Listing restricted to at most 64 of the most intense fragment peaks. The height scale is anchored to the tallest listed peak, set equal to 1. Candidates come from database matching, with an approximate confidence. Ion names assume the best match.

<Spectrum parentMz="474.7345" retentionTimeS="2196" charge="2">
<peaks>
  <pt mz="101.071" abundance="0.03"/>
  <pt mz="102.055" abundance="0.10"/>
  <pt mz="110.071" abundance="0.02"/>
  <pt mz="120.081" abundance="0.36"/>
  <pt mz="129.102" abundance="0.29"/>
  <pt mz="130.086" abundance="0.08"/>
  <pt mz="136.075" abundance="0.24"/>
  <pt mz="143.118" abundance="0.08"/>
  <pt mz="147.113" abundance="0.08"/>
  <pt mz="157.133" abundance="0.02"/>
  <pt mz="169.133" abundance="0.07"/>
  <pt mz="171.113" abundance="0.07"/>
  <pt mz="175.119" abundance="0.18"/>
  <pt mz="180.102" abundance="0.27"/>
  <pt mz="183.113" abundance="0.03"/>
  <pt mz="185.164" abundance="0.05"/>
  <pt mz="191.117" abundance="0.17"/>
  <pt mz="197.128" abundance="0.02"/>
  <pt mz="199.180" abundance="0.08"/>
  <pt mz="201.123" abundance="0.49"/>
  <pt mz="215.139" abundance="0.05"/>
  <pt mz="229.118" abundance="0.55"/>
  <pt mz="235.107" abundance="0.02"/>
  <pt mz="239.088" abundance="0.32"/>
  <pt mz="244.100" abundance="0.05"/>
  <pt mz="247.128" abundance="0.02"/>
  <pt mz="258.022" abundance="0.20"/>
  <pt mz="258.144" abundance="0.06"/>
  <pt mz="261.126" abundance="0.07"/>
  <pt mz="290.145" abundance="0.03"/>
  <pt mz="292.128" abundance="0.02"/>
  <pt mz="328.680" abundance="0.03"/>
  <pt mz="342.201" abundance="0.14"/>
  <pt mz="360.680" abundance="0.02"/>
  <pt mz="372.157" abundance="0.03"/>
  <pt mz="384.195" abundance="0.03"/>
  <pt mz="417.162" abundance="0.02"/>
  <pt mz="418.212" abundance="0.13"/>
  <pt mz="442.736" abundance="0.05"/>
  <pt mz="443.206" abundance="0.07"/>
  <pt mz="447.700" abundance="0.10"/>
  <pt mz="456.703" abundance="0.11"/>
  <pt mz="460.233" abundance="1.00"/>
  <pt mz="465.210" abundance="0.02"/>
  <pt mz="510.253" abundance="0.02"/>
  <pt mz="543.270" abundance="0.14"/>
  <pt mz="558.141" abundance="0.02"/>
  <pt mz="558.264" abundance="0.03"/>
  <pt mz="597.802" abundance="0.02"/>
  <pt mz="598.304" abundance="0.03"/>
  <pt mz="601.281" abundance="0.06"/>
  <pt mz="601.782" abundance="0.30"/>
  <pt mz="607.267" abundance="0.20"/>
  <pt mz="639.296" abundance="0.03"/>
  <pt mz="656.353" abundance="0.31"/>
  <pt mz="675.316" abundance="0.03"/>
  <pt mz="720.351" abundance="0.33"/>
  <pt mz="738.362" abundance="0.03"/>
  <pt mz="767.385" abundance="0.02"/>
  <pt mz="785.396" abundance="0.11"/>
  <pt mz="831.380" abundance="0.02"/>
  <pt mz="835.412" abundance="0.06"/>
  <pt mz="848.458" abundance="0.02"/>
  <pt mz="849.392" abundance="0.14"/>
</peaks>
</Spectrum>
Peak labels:
y1 +R 175.119
y4 +PGM 460.233
y5 +M(+15.99) 607.267
y6 +L 720.351
y6 2+ 360.680
y7 +E 849.392
b2 +VE 229.118
b3 +L 342.201
y4-NH3 443.206
y5-CH4SO 543.270
y6-CH4SO 656.353
y6-CH4SO 2+ 328.680
y7-CH4SO 785.396
y7-H2O 831.380
a2 201.123
parent-CH4SO 2+ 442.736
internal LM(+15.99) 261.126
E immonium 102.055
Best match: VELM(+15.99)PGMR - 99%
Modifications: oxidation on M4
Formula: C39H69N11O12S2
Monoisotopic mass: 947.4569 Da
Explained intensity: 51%
Source protein: Protein flightless-1 homolog (Flii, Q9JJ28)
Taxon: Mus musculus
Looks chimeric with: LPVEEAYK, 2+, precursor 474.75. Ions: y1 147.113, y4 510.253, y5 639.296, y6 738.362, y7 835.412

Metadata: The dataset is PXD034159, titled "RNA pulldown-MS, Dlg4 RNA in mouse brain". Source species: Mus musculus. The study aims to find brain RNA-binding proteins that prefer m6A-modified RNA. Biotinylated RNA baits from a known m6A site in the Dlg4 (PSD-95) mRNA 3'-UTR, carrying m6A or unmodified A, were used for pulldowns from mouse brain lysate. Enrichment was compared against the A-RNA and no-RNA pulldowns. Recorded for this sample: material: brain lysate; extract: RNA pulldown eluate (biotin elution). Peptides were produced with trypsin as the protease. The instrument in this experiment was Q Exactive HF.